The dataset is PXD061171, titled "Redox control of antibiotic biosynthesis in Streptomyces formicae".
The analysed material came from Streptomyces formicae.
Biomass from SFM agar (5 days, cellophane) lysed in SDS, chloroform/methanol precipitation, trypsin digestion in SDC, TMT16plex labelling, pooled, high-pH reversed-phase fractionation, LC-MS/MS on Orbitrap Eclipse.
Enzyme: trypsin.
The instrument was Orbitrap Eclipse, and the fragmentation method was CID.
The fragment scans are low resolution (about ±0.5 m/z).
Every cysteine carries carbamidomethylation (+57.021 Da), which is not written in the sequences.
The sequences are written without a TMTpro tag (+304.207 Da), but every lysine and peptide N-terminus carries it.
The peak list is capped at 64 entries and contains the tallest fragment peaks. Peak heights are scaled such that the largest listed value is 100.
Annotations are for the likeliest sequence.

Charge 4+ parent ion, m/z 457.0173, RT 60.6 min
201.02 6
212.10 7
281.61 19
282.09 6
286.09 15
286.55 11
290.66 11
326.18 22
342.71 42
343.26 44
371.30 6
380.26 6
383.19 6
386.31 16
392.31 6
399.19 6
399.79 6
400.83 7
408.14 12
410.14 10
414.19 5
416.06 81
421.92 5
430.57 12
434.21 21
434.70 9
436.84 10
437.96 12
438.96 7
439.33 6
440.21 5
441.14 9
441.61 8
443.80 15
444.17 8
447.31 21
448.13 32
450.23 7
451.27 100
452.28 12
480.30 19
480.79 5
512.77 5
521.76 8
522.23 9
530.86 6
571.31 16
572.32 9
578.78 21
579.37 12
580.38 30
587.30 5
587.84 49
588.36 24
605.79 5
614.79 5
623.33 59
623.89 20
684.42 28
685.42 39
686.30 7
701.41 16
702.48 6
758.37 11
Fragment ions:
ion	m/z
y_2(2+)	290.66
y_3(2+)	326.18
a_1	414.19
y_5(2+) or y_1-17	434.21
b_5(2+)	436.84
y_1	451.27
y_1 iso1	452.28
b_6(2+)	480.30
b_7(2+)	530.86
b_2-18	571.31
y_2	580.38
b_8(2+)	587.84
b_9(2+)	623.33
Top hit: HFVALSTNAEK
Certainty: 99%
Calculated monoisotopic mass: 1824.0391 Da
Bonds covered: 6 of 10
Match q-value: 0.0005
From protein: Glucose-6-phosphate isomerase (pgi, A0A291Q622)
Neutral mass: 1824.040 Da
Stretches of unproven order: H1-L5